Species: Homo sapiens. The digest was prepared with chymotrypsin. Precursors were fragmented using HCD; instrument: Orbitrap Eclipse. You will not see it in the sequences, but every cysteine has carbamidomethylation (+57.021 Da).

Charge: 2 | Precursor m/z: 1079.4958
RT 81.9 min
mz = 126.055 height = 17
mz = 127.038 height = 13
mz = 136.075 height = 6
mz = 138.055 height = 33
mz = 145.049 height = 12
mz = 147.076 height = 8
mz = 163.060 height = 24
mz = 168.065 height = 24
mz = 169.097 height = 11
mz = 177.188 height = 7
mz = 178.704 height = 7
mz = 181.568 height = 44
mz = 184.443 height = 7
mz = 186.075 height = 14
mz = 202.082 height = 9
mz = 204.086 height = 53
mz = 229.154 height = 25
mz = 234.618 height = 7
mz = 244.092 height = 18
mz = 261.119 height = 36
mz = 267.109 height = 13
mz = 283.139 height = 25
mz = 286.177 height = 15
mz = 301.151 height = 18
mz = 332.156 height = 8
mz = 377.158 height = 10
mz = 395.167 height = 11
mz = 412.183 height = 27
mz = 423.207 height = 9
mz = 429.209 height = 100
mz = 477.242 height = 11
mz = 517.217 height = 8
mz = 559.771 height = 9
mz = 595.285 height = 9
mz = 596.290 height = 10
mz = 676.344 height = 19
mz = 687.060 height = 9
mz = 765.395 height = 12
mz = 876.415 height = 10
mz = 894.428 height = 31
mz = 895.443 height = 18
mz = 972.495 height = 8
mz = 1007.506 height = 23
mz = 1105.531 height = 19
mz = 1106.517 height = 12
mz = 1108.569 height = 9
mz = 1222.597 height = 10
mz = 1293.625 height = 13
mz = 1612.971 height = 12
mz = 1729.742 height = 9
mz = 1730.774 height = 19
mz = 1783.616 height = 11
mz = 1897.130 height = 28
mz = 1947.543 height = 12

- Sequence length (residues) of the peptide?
  19 amino acid residues.

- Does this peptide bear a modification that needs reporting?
  The answer is no.

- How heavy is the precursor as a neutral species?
  Result 2156.977 Da; calc: (m/z − 1.00728) × 2.

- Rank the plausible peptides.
    HEQLSVAEITNACFEPANQ (0.99)

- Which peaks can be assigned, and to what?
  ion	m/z
y1	147.076
y2-NH3	244.092
y2	261.119
b2	267.109
int PAN	283.139
y3	332.156
b3-H2O	377.158
b3	395.167
y4-NH3	412.183
y4	429.209
b5	595.285
b6-H2O	676.344
b7	765.395
b8-H2O	876.415
b8	894.428
b9	1007.506
b10	1108.569
b11	1222.597
b12	1293.625

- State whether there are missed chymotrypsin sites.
  No cut occurred after L4 and F14, so the count is 2.